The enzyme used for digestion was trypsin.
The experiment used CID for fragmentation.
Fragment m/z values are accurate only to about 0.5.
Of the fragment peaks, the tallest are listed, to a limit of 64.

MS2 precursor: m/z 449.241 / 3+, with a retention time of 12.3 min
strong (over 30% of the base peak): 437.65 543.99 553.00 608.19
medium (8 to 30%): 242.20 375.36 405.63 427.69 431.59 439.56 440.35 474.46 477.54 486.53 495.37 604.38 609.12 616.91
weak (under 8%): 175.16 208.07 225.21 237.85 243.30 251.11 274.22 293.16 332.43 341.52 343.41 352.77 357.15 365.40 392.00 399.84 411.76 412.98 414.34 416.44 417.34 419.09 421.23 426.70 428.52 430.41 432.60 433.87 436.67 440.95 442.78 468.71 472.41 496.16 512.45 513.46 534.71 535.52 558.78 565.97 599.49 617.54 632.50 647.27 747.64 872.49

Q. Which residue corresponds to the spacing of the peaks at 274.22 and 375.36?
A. With a residue mass of 101.05, threonine (T) matches the gap of 101.14.

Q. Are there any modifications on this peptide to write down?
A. None to report.

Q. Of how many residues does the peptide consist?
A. Residues: 12.

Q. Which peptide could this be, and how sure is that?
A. IQDNKDGTVTVR (confidence 0.99)

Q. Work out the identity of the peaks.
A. 175.16 = y1; 225.21 = b2-NH3; 242.20 = b2; 274.22 = y2; 375.36 = y3; 474.46 = y4; 477.54 = b9-H2O++; 486.53 = b9++ or y9-H2O++; 495.37 = y9++; 543.99 = y10-H2O++; 553.00 = y10++; 599.49 = b5; 608.19 = y11-H2O++; 616.91 = y11++; 632.50 = y6; 747.64 = y7; 872.49 = b8

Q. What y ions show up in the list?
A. y1, y2, y3, y4, y6, y7, y9, y10 and y11.